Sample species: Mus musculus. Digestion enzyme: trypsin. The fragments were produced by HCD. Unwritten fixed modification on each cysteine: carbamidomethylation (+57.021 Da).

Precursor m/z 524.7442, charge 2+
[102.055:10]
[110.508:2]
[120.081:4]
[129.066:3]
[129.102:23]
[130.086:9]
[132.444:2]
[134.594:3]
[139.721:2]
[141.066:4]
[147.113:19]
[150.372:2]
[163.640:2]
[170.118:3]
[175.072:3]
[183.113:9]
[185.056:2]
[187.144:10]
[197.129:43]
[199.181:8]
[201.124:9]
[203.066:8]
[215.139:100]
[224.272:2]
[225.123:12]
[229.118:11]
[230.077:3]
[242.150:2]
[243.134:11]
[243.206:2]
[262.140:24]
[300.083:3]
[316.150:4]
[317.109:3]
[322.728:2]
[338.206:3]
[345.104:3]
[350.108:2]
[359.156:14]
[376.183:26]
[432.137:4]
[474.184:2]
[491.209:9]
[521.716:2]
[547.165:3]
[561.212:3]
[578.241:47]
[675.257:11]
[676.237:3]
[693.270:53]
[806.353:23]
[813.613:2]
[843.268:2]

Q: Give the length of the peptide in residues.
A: 9 residues.

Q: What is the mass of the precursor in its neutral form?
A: Multiplying (m/z − 1.00728) by 2 gives a neutral mass of 1047.474 Da.

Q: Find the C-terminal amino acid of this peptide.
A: K (lysine).

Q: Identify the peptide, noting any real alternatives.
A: ELLDSDNDK
Estimated confidence: near certain, 99%

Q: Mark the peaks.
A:
102.055,a1
129.102,y1-H2O
130.086,y1-NH3
147.113,y1
175.072,internal DS-CO
185.056,internal DS-H2O
201.124,internal LD-CO
203.066,internal DS
215.139,a2
225.123,b2-H2O
229.118,internal LD
230.077,internal DN
243.134,b2
262.140,y2
316.150,internal LDS
317.109,internal SDN
338.206,b3-H2O
345.104,internal DND
359.156,y3-NH3
376.183,y3
432.137,internal DSDN
474.184,y4-NH3
491.209,y4
561.212,y5-NH3
578.241,y5
675.257,y6-H2O
676.237,y6-NH3
693.270,y6
806.353,y7

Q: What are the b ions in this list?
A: b2.

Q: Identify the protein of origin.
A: Bromodomain PHD finger transcription factor (Bptf, A2A654), residues 1129 to 1137.

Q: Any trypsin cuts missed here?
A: There are none.

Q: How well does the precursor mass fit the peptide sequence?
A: Theory gives m/z 524.7433; the error is then +1.7 ppm.